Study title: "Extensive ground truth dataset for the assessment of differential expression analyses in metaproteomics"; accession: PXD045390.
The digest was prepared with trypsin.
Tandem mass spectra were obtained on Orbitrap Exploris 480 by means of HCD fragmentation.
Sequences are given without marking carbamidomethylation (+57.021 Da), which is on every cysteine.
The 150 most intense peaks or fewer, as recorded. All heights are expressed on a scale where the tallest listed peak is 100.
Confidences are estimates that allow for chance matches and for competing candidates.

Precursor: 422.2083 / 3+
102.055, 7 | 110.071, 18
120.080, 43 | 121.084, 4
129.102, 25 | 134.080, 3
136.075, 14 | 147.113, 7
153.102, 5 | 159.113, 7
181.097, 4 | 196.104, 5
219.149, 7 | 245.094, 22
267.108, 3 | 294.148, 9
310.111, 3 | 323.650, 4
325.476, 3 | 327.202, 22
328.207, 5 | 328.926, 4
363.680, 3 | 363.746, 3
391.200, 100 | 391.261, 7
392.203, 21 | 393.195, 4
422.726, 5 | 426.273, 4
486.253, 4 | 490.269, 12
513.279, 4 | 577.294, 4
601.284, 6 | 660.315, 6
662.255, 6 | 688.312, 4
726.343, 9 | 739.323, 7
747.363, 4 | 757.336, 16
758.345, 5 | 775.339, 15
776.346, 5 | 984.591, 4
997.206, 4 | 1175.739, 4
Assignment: IKEDDSSVPM(ox)K
Conf.: 99%
Runners-up: none
Formula: C52H89N13O21S; Precursor error: +1.1 ppm; Share of listed intensity explained: 62%; Bond coverage: 7 of 10; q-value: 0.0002; Order not fixed by the main ion series: I1-D4
Interpreted peaks: 102.055 imm. E; 129.102 y1-H2O; 147.113 y1; 196.104 y3^2; 245.094 PM(ox) internal; 294.148 y2; 327.202 y3-CH4SO; 328.207 y3-CH4SO isotope; 391.200 y3; 392.203 y3 isotope; 426.273 y4-CH4SO; 486.253 b4; 490.269 y4; 577.294 y5; 601.284 b5; 660.315 a6; 688.312 b6; 757.336 b7-H2O; 758.345 b7-H2O isotope; 775.339 b7; 776.346 b7 isotope